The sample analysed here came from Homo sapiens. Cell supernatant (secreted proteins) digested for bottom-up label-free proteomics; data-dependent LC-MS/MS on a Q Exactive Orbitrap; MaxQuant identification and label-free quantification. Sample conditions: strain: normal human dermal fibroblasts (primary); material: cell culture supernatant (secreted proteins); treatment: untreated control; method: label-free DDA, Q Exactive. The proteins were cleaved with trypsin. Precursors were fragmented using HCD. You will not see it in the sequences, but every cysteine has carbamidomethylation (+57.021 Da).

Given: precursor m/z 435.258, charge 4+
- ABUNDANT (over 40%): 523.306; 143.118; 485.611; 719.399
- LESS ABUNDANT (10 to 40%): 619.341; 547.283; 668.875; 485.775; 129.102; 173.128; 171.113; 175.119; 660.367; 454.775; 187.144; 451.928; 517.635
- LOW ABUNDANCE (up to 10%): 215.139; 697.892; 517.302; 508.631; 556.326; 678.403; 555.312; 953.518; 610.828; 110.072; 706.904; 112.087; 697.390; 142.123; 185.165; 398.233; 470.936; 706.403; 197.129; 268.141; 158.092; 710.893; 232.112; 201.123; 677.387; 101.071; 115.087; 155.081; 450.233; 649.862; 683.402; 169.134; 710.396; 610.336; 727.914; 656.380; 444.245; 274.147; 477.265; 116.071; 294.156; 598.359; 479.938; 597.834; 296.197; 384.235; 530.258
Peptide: AVITVQRPGRIPTSSR
Estimated confidence: confident
Molecular formula: C74H132N26O22; Theoretical neutral mass: 1737.0009 Da; Bonds covered: 9 of 15; Organism: Homo sapiens; Neutral mass: 1737.003 Da
Peak labels: 523.306 y14+++ | 143.118 a2 | 485.611 y13+++ | 719.399 y13-NH3++ | 619.341 y11-NH3++ | 547.283 y5 | 668.875 y12-NH3++ | 485.775 y9++ | 173.128 internal TV-CO | 171.113 b2 | 175.119 y1 | 660.367 y6 | 187.144 internal IT-CO | 451.928 y12+++ | 215.139 internal IT | 556.326 y15+++ | 555.312 y10-NH3++ | 953.518 y9-NH3 | 112.087 Imm-R-NH3 | 197.129 internal IT-H2O | 158.092 y1-NH3 | 201.123 internal TV | 677.387 y12++ | 101.071 Imm-Q | 155.081 internal PG | 450.233 y4 | 727.914 y13++ | 274.147 y5++ | 477.265 y9-NH3++ | 384.235 internal VQR | 530.258 y5-NH3